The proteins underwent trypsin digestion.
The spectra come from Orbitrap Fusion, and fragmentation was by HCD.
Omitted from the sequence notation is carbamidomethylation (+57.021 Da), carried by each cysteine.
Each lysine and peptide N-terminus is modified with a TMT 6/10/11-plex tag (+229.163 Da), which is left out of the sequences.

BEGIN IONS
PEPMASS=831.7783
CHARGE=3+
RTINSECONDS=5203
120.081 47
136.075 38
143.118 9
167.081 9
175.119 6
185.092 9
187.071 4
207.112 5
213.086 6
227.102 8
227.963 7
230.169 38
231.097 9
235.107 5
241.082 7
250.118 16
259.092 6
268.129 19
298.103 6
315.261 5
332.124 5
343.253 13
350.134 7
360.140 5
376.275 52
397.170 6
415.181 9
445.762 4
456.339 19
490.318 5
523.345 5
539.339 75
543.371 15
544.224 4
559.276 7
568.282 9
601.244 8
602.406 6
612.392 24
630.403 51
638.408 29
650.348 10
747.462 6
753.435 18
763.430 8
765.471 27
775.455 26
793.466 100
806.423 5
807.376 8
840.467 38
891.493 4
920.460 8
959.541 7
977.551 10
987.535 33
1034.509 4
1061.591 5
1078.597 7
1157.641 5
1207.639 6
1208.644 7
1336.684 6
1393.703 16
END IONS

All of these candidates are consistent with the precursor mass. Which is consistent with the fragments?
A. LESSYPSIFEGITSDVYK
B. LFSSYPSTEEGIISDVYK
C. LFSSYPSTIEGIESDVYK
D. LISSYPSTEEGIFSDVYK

D. b and y ions that find a matching peak: 6 for A, 7 for B, 7 for C and 17 for D.

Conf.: 99%
Annotation: 793.466 (b5), 539.339 (y2), 376.275 (y1), 630.403 (b4), 120.081 (immonium F), 840.467 (y5), 230.169 (whole tag), 136.075 (immonium Y), 987.535 (y6), 638.408 (y3), 765.471 (a5), 775.455 (b5-H2O), 612.392 (b4-H2O), 456.339 (b2), 753.435 (y4), 1393.703 (b11), 543.371 (b3), 343.253 (b1), 977.551 (b7), 231.097 (TE internal), 185.092 (PS internal), 415.181 (PSTE internal), 167.081 (PS-H2O internal), 601.244 (PSTEEG internal), 350.134 (FSD internal), 1208.644 (b9 M+1), 1078.597 (b8), 959.541 (b7-H2O), 241.082 (EE-H2O internal), 602.406 (a4), 213.086 (TE-H2O internal), 1207.639 (b9), 1336.684 (b10), 259.092 (EE internal), 1157.641 (y8), 315.261 (a1), 332.124 (FSD-H2O internal), 360.140 (TEE internal), 235.107 (FS internal), 207.112 (FS-CO internal), 544.224 (PSTEE internal), 187.071 (EG internal)